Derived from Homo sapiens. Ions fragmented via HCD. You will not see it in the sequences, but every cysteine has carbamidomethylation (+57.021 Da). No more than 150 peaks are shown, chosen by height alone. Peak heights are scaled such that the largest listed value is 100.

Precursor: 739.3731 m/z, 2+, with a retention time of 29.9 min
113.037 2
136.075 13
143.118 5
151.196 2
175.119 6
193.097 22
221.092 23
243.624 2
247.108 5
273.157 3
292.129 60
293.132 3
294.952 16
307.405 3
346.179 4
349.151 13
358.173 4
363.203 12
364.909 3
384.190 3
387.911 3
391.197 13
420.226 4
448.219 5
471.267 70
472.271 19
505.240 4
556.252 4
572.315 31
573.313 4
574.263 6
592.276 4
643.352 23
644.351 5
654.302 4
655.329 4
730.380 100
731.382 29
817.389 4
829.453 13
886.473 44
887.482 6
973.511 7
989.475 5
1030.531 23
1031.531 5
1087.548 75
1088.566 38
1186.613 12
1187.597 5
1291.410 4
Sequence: GYAVGGSGVSATPAQR
Match probability: 99%
Theoretical neutral mass: 1476.7321 Da; Intensity explained: 84%; Bonds covered: 12 of 15; Protein: NLR family member X1 (NLRX1, Q86UT6); Precursor neutral mass: 1476.732 Da
What each peak is:
* 175.119 = y1
* 471.267 = y4
* 572.315 = y5
* 643.352 = y6
* 730.380 = y7
* 829.453 = y8
* 886.473 = y9
* 973.511 = y10
* 1030.531 = y11
* 1087.548 = y12
* 1186.613 = y13
* 221.092 = b2
* 292.129 = b3
* 391.197 = b4
* 448.219 = b5
* 505.240 = b6
* 592.276 = b7
* 574.263 = b7-H2O
* 817.389 = b10-H2O
* 989.475 = b12-H2O
* 193.097 = a2
* 363.203 = a4
* 420.226 = a5
* 136.075 = immonium Y
* 293.132 = b3 M+1
* 472.271 = y4 M+1
* 573.313 = y5 M+1
* 644.351 = y6 M+1
* 731.382 = y7 M+1
* 887.482 = y9 M+1
* 1031.531 = y11 M+1